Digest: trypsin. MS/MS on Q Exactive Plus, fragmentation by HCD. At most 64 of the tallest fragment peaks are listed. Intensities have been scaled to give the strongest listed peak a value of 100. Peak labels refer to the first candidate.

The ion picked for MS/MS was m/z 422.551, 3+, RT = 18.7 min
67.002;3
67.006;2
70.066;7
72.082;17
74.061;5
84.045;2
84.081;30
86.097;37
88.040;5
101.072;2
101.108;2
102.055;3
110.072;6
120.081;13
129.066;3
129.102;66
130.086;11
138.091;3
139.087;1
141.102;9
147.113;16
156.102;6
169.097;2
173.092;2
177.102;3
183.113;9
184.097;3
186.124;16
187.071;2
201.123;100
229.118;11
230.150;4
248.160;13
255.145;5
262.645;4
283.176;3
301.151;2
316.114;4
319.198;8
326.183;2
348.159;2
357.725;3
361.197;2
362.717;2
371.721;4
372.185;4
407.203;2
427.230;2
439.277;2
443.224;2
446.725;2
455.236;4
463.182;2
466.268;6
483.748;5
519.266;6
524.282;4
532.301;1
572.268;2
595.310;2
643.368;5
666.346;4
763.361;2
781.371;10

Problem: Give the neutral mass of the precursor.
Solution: Applying (m/z − 1.00728) × 3 yields 1264.631 Da.

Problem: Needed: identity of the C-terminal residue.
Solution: K (lysine).

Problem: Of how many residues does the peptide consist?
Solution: The peptide has 12 residues.

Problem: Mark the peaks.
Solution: 147.113 -> y(1); 74.061 -> y(1)²⁺; 248.160 -> y(2); 319.198 -> y(3); 466.268 -> y(4); 595.310 -> y(5); 666.346 -> y(6); 781.371 -> y(7); 455.236 -> y(8)²⁺; 483.748 -> y(9)²⁺; 519.266 -> y(10)²⁺; 229.118 -> b(2); 129.102 -> y(1)-H2O; 130.086 -> y(1)-NH3; 230.150 -> y(2)-H2O; 763.361 -> y(7)-H2O; 446.725 -> y(8)-NH3²⁺; 88.040 -> a(1); 201.123 -> a(2); 101.072 -> int(AG-CO); 129.066 -> int(AG); 173.092 -> int(AT); 186.124 -> int(GK); 187.071 -> int(DA); 301.151 -> int(GKD); 316.114 -> int(DAE); 372.185 -> int(AGKD); 463.182 -> int(DAEF); 84.045 -> Imm-E-H2O; 84.081 -> Imm-K-NH3; 86.097 -> Imm-L/I; 101.108 -> Imm-K; 102.055 -> Imm-E; 120.081 -> Imm-F

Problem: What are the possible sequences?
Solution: DLAGKDAEFATK - 0.99

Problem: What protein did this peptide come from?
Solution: Trigger factor (tig, B8GX17), residues 233 to 244.

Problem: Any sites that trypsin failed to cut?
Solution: Cleavage did not occur after K5; the total is 1.

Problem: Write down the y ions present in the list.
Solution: y1, y2, y3, y4, y5, y6, y7, y8, y9 and y10.

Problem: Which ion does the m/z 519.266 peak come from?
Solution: m/z 519.266 is y(10)²⁺: the last 10 residues (AGKDAEFATK), charge 2+.